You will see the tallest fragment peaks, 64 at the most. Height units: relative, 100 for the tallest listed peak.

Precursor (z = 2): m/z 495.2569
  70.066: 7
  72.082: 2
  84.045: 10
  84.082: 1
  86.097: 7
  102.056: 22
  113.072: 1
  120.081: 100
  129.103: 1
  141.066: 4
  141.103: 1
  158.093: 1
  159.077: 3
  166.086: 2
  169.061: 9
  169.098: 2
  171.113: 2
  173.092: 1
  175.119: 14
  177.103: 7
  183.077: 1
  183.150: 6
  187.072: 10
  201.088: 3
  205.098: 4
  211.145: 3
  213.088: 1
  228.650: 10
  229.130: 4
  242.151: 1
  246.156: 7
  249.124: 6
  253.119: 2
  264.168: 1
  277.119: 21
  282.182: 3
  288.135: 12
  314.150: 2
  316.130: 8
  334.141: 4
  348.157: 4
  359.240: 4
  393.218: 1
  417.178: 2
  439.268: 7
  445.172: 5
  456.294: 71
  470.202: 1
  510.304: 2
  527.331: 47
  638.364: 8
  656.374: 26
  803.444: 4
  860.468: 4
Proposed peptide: EGFEAPIAR
Confidence: very high, 99%
Modified residues: none | Elemental formula: C44H68N12O14 | Calculated monoisotopic mass: 988.4978 Da | Mass error: +1.5 ppm | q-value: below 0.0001 | Order not shown by the fragments: none
Peak annotations: 70.066 -> Imm-P; 84.045 -> Imm-E-18; 86.097 -> Imm-L/I; 102.056 -> a1; 120.081 -> Imm-F; 141.103 -> int. AP-28; 158.093 -> y1-17; 159.077 -> a2; 169.061 -> b2-18; 169.098 -> int. AP; 173.092 -> int. EA-28; 175.119 -> y1; 177.103 -> int. GF-28; 183.077 -> int. EA-18; 183.150 -> int. PI-28; 187.072 -> b2; 201.088 -> int. EA; 205.098 -> int. GF; 211.145 -> int. PI; 228.650 -> y4^2; 229.130 -> y2-17; 246.156 -> y2; 249.124 -> int. FE-28; 264.168 -> y5^2; 277.119 -> int. FE; 282.182 -> int. API; 316.130 -> b3-18; 334.141 -> b3; 348.157 -> int. FEA; 359.240 -> y3; 393.218 -> y7-18^2; 439.268 -> y4-17; 445.172 -> b4-18; 456.294 -> y4; 510.304 -> y5-17; 527.331 -> y5; 638.364 -> y6-18; 656.374 -> y6; 803.444 -> y7; 860.468 -> y8

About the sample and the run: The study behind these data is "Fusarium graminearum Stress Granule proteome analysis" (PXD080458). The sample derives from Fusarium graminearum. Sample conditions: extract: stress granule-enriched fraction. Enzymatic digestion was performed using trypsin. Acquired on Q Exactive.